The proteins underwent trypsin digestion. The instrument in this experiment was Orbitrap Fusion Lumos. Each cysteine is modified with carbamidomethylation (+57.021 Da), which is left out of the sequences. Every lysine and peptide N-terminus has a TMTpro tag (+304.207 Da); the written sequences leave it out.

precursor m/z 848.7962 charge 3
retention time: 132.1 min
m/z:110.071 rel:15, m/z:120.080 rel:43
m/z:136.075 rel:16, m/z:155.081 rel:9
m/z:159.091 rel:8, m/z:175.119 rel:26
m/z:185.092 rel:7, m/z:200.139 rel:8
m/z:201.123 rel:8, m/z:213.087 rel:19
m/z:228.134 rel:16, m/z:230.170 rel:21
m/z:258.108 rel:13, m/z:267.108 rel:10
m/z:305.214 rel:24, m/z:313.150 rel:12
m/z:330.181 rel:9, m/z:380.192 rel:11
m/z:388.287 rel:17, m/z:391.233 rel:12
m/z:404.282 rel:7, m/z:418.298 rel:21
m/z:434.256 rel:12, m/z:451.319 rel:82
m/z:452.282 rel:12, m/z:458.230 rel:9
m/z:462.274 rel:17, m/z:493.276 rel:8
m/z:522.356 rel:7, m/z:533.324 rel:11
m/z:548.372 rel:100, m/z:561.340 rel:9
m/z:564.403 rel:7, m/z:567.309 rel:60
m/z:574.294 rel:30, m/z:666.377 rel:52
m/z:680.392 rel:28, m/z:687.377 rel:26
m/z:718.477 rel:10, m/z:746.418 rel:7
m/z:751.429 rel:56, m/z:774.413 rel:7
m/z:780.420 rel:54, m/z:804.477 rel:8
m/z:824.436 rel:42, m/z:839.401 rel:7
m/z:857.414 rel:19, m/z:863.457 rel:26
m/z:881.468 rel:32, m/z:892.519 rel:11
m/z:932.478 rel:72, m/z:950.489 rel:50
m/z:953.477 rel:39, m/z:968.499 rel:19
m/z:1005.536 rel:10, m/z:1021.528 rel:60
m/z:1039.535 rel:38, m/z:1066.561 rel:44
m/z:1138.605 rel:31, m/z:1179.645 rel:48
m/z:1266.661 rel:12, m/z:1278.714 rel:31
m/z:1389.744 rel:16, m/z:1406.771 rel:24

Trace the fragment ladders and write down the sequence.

The precursor at m/z 848.7962 with charge 3+ has a neutral mass of 2543.367 Da.

y ions in order from the C-terminus, measured from water plus a proton (19.018):
y1 175.119: +156.101 = R
y(n) 574.294: +399.175 = a stretch of undetermined residues
y(n) 687.377: +113.083 = L/I
y(n) 824.436: +137.059 = H
y(n) 953.477: +129.041 = E
y(n) 1066.561: +113.084 = L/I
y(n) 1179.645: +113.084 = L/I
y(n) 1278.714: +99.069 = V
y(n) 1406.771: +128.057 = Q
Mass difference, last y ion to MH+: 1137.60 = a stretch of undetermined residues

b series, read from the N-terminus, starting from a proton (1.007):
b1 452.282: +451.275 = F with the terminal +304.21
b2 567.309: +115.027 = D
b3 666.377: +99.068 = V
b4 780.420: +114.043 = N
b5 881.468: +101.048 = T
b6 968.499: +87.031 = S
b7 1039.535: +71.036 = A
b8 1138.605: +99.070 = V
b9 1266.661: +128.056 = Q

The steps fix FDVNTSAVQVLLEHL[gap 399.175]R, where a mass stands for residues that they leave open. L = Leu or Ile.

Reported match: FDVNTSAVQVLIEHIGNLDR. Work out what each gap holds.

399.175 = GNLD (calculated 399.175)
Its calculated mass is 2543.367 Da, and the precursor gives 2543.367.

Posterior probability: 0.99
Peak assignments: 110.071: H immonium, 120.080: F immonium, 175.119: y1, 200.139: internal VQ-CO, 228.134: internal VQ, 267.108: internal EH, 305.214: whole tag, 380.192: internal IEH, 452.282: b1, 493.276: internal LIEH, 567.309: b2, 574.294: y5, 666.377: b3, 687.377: y6, 780.420: b4, 824.436: y7, 863.457: b5-H2O, 881.468: b5, 950.489: b6-H2O, 953.477: y8, 968.499: b6, 1021.528: b7-H2O, 1039.535: b7, 1066.561: y9, 1138.605: b8, 1179.645: y10, 1266.661: b9, 1278.714: y11, 1389.744: y12-NH3, 1406.771: y12